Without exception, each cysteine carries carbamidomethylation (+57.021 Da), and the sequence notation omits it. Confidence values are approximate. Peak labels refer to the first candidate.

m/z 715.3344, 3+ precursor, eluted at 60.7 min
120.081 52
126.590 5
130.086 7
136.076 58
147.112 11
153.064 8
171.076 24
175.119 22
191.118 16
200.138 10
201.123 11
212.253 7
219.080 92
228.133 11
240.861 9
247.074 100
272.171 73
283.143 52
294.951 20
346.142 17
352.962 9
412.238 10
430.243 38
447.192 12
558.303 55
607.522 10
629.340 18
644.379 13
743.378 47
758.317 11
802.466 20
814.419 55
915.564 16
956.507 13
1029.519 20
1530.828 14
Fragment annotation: 175.119 -> y1 +R; 272.171 -> y2 +P; 430.243 -> y4 +GT; 558.303 -> y5 +Q; 629.340 -> y6 +A; 743.378 -> y7 +N; 814.419 -> y8 +A; 1029.519 -> y10 +SQ; 247.074 -> b2 +DM; 346.142 -> b3 +V; 447.192 -> b4 +T; 412.238 -> y4-H2O; 219.080 -> a2; 200.138 -> int. NL-CO; 201.123 -> int. VT; 228.133 -> int. NL; 120.081 -> imm F; 136.076 -> imm Y
Proposed peptides:
- DMVTYFMNLSQANAQGTPR | almost certain, 99%
PTMs: none | Molecular formula: C91H142N26O30S2 | Calculated monoisotopic mass: 2142.9827 Da | Precursor mass error: -0.6 ppm | Intensity explained: 72% | Bonds covered: 11 of 18 | Observed mass: 2142.981 Da

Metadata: The sample material stems from Homo sapiens. Digestion enzyme: trypsin. The method of fragmentation was HCD.